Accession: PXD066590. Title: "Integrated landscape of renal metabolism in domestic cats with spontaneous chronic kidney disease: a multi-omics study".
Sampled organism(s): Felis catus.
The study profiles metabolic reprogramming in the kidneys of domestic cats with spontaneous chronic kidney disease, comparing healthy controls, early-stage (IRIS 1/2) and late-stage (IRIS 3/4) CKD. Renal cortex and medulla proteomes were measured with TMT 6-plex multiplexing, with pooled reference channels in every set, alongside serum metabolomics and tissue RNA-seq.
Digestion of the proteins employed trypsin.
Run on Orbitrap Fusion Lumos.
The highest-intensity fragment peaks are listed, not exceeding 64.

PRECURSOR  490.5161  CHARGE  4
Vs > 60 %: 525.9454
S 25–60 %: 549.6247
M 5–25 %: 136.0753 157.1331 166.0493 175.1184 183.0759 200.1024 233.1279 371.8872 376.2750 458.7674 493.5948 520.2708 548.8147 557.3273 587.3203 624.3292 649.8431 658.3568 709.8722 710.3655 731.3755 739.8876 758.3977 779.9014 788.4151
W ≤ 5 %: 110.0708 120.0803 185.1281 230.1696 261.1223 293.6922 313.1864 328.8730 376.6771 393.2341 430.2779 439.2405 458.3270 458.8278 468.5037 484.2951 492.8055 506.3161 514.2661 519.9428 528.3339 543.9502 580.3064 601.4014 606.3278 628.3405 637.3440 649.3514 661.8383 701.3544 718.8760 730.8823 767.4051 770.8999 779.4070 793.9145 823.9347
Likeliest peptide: AQLAPYSDELRERLAAR (firm, 99%)
Modifications: none | Molecular formula: C84H139N27O27 | Calculated mass: 1958.0334 Da | Mass error: +1.0 ppm | Explained intensity: 73% | Bond coverage: 11 of 16 | From protein: Apolipoprotein A-I (APOA1, A0ABI7YH13) | Protein positions: 234-250 | Protein's organism: Felis catus | Measured neutral mass: 1958.035 Da | Order not shown by the fragments: A1-Q2, L10-E12, L14-A16
Peak labels: 175.1184 y1; 430.2779 y4; 293.6922 y5^2; 492.8055 y8^2; 328.8730 y8^3; 557.3273 y9^2; 371.8872 y9^3; 658.3568 y11^2; 439.2405 y11^3; 739.8876 y12^2; 493.5948 y12^3; 788.4151 y13^2; 525.9454 y13^3; 823.9347 y14^2; 549.6247 y14^3; 587.3203 y15^3; 200.1024 b2; 313.1864 b3; 731.3755 b7; 484.2951 y8-17^2; 548.8147 y9-17^2; 606.3278 y10-17^2; 649.3514 y11-18^2; 649.8431 y11-17^2; 730.8823 y12-18^2; 779.4070 y13-18^2; 779.9014 y13-17^2; 183.0759 b2-17; 157.1331 int(LA-28); 185.1281 int(LA); 233.1279 int(PY-28); 261.1223 int(PY); 136.0753 Imm-Y